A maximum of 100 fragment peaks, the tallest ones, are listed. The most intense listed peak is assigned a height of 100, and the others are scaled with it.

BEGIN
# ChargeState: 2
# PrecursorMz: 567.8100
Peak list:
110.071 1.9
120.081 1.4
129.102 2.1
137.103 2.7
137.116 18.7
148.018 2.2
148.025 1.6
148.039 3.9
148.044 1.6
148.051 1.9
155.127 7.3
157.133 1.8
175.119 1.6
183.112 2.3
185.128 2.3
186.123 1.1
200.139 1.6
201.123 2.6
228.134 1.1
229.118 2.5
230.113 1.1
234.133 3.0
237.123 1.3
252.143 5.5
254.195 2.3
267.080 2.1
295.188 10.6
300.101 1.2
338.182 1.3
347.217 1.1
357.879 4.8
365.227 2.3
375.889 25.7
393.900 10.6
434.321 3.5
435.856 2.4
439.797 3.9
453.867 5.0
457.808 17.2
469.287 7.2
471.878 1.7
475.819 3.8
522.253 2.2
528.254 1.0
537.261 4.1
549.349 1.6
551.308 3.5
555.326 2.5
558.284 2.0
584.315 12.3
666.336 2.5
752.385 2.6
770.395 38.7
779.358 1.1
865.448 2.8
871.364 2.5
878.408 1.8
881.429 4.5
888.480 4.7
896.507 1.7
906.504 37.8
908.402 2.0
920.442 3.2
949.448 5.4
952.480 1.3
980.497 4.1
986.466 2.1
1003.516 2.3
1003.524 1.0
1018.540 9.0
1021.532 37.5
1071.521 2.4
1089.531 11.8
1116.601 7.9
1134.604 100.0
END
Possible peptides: {"IDK(+8.01)WDGSAVK(+8.01)": "99%"}
Elemental formula: C38[13C]12H79N9[15N]4O16
Calculated mass: 1133.6052 Da
Mass error: +0.2 ppm
Explained intensity: 38%
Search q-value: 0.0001
Taxon: Homo sapiens
Precursor neutral mass: 1133.605 Da
Fragment assignments: y1-H2O 137.116, y1 155.127, a2 201.123, b2 229.118, y2 254.195, b3-H2O 347.217, b3 365.227, y5 469.287, b4 551.308, y6 584.315, b5 666.336, y7-H2O 752.385, y7 770.395, b8 881.429, y8 906.504, b9 980.497, y9-H2O 1003.516, y9 1021.532

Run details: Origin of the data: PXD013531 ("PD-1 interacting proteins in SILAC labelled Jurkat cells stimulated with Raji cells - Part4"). Source species: Homo sapiens. Conditions of this sample: strain: Jurkat T cells with heavy-labelled Raji B cells; material: PD-1-OST affinity-purified complexes from cell lysate; extract: Strep-Tactin affinity purification. The proteins had been digested by trypsin. Instrument of acquisition: Orbitrap Fusion Lumos. Multiply charged fragments may be listed at their singly charged m/z, since the data were charge-deconvoluted.